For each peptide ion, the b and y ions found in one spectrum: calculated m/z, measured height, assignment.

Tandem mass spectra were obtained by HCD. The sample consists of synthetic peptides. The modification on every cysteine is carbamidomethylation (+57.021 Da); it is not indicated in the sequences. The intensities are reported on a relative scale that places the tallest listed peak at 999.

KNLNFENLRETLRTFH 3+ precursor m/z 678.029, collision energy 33
* (156.077, 693) "y1+"
* (243.145, 129) "b2+"
* (303.145, 71) "y2+"
* (356.229, 71) "b3+"
* (404.193, 59) "y3+"
* (530.288, 24) "y8++"
* (560.294, 24) "y4+"
* (586.830, 35) "y9++"
* (617.341, 24) "b5+"
* (643.852, 165) "y10++"
* (708.373, 117) "y11++"
* (774.426, 59) "y6+"
* (781.907, 294) "y12++"
* (838.929, 493) "y13++"
* (895.471, 705) "y14++"
* (903.468, 59) "y7+"
* (952.492, 999) "y15++"

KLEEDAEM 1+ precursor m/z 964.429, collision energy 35
* (150.058, 53) "y1+"
* (242.186, 360) "b2+"
* (279.101, 80) "y2+"
* (371.229, 706) "b3+"
* (500.271, 546) "b4+"
* (615.298, 999) "b5+"
* (686.336, 639) "b6+"
* (815.378, 666) "b7+"

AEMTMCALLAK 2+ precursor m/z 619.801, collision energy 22
* (147.113, 110) "y1+"
* (201.087, 869) "b2+"
* (218.150, 210) "y2+"
* (331.234, 190) "y3+"
* (332.127, 200) "b3+"
* (403.717, 40) "y7++"
* (433.175, 190) "b4+"
* (444.318, 80) "y4+"
* (454.241, 50) "y8++"
* (515.355, 100) "y5+"
* (519.761, 869) "y9++"
* (564.216, 60) "b5+"
* (584.282, 70) "y10++"
* (675.386, 460) "y6+"
* (724.246, 30) "b6+"
* (795.283, 30) "b7+"
* (806.426, 619) "y7+"
* (907.474, 949) "y8+"
* (1021.452, 80) "b9+"
* (1038.514, 999) "y9+"
* (1092.489, 40) "b10+"

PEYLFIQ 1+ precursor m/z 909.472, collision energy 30
* (147.076, 110) "y1+"
* (227.103, 519) "b2+"
* (260.160, 100) "y2+"
* (390.166, 999) "b3+"
* (407.229, 30) "y3+"
* (503.250, 490) "b4+"
* (520.313, 20) "y4+"
* (650.318, 400) "b5+"
* (763.403, 70) "b6+"

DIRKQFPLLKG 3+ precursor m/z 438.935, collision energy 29
* (204.134, 370) "y2+"
* (229.118, 40) "b2+"
* (257.161, 10) "b4++"
* (264.181, 569) "y5++"
* (317.218, 240) "y3+"
* (321.190, 210) "b5++"
* (337.715, 110) "y6++"
* (385.219, 90) "b3+"
* (394.724, 619) "b6++"
* (430.302, 170) "y4+"
* (443.251, 100) "b7++"
* (499.793, 350) "b8++"
* (513.314, 220) "b4+"
* (527.355, 999) "y5+"
* (543.843, 150) "y9++"
* (556.335, 360) "b9++"
* (600.385, 10) "y10++"
* (620.382, 20) "b10++"
* (641.373, 180) "b5+"
* (674.424, 150) "y6+"
* (788.441, 200) "b6+"
* (998.578, 20) "b8+"

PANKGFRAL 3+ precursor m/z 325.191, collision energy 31
* (132.102, 50) "y1+"
* (169.097, 120) "b2+"
* (203.139, 20) "y2+"
* (283.140, 90) "b3+"
* (346.216, 60) "y6++"
* (359.240, 120) "y3+"
* (386.217, 40) "b7++"
* (403.238, 50) "y7++"
* (438.756, 20) "y8++"
* (506.309, 270) "y4+"
* (563.330, 999) "y5+"
* (691.425, 210) "y6+"
* (805.468, 30) "y7+"

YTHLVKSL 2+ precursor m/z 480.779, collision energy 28
* (110.071, 140) "Imm-H"
* (132.102, 260) "y1+"
* (219.134, 320) "y2+"
* (265.118, 110) "b2+"
* (347.229, 170) "y3+"
* (348.724, 999) "y6++"
* (399.248, 340) "y7++"
* (402.177, 240) "b3+"
* (415.232, 200) "b7++"
* (446.297, 160) "y4+"
* (515.261, 170) "b4+"
* (559.381, 190) "y5+"
* (614.330, 210) "b5+"
* (696.440, 280) "y6+"
* (742.425, 70) "b6+"
* (797.488, 50) "y7+"

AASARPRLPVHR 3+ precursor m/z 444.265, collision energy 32
* (143.081, 279) "b2+"
* (175.119, 999) "y1+"
* (230.114, 33) "b3+"
* (254.653, 65) "y4++"
* (312.178, 82) "y2+"
* (355.706, 459) "b7++"
* (411.246, 33) "y3+"
* (412.248, 49) "b8++"
* (437.772, 262) "y7++"
* (457.252, 82) "b5+"
* (508.299, 360) "y4+"
* (510.309, 213) "b10++"
* (515.823, 16) "y8++"
* (578.839, 770) "b11++"
* (594.857, 213) "y10++"
* (621.383, 180) "y5+"
* (630.376, 131) "y11++"
* (1019.611, 33) "b10+"

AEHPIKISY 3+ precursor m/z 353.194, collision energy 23
* (169.577, 50) "b3++"
* (182.081, 200) "y1+"
* (201.087, 40) "b2+"
* (269.113, 110) "y2+"
* (338.146, 190) "b3+"
* (360.718, 569) "y6++"
* (382.197, 40) "y3+"
* (395.235, 20) "b7++"
* (429.248, 310) "y7++"
* (438.751, 60) "b8++"
* (493.769, 999) "y8++"
* (510.292, 150) "y4+"
* (548.283, 30) "b5+"
* (623.376, 70) "y5+"
* (676.378, 40) "b6+"
* (720.429, 769) "y6+"

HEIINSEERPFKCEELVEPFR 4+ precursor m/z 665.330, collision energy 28
* (175.119, 222) "y1+"
* (267.109, 555) "b2+"
* (380.193, 222) "b3+"
* (419.240, 666) "y3+"
* (548.283, 777) "y4+"
* (554.773, 222) "b9++"
* (590.614, 222) "b14+++"
* (612.642, 222) "y14+++"
* (633.628, 333) "b15+++"
* (647.351, 999) "y5+"
* (671.323, 555) "b16+++"
* (676.833, 444) "b11++"
* (704.346, 111) "b17+++"
* (740.881, 222) "b12++"
* (747.360, 111) "b18+++"
* (760.435, 555) "y6+"
* (798.070, 444) "y19+++"
* (841.085, 333) "y20+++"
* (889.478, 333) "y7+"
* (918.459, 222) "y14++"
* (949.939, 111) "b15++"
* (1018.520, 111) "y8+"
* (1083.518, 222) "y17++"

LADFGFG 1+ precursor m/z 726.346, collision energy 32
* (185.128, 220) "b2+"
* (223.108, 270) "y2+"
* (280.129, 120) "y3+"
* (300.155, 999) "b3+"
* (427.198, 80) "y4+"
* (447.224, 60) "b4+"
* (504.245, 180) "b5+"
* (542.225, 10) "y5+"
* (651.314, 40) "b6+"

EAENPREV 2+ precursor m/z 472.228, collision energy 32
* (118.086, 79) "y1+"
* (201.087, 91) "b2+"
* (250.645, 23) "y4++"
* (403.230, 34) "y3+"
* (500.283, 999) "y4+"
* (614.326, 318) "y5+"
* (743.368, 318) "y6+"
* (814.405, 45) "y7+"

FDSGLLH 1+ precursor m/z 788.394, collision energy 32
* (156.077, 999) "y1+"
* (263.103, 70) "b2+"
* (269.161, 539) "y2+"
* (382.245, 30) "y3+"
* (407.156, 140) "b4+"
* (439.266, 50) "y4+"
* (520.240, 220) "b5+"
* (526.298, 250) "y5+"
* (633.324, 50) "b6+"
* (641.325, 40) "y6+"